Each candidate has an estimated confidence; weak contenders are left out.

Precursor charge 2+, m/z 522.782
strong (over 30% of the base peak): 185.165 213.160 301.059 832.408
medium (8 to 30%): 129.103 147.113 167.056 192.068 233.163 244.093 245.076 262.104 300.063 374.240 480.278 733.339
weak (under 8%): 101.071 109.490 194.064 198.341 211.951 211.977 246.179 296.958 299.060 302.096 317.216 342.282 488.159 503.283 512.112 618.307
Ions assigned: {"y1-H2O": 129.103, "y1": 147.113, "a2": 185.165, "b2": 213.160, "internal DE": 245.076, "y2": 246.179, "internal DEG": 302.096, "y3": 317.216, "y4": 374.240, "y5": 503.283, "y6": 618.307, "y7": 733.339, "y8": 832.408}
Rank 1: VLVDDEGAVK (very strong, 99%)
Formula: C45H77N11O17; Monoisotopic mass: 1043.5499 Da; Explained intensity: 55%; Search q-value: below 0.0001; Protein: Ribonuclease R (rnr, O32231); Residues whose order the peaks leave open: V1-L2

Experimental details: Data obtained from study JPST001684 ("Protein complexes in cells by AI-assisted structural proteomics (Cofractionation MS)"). Sample species: Bacillus subtilis subsp. subtilis str. 168. Recorded for this sample: strain: 168. Digestion was done with trypsin. Source instrument: Q Exactive.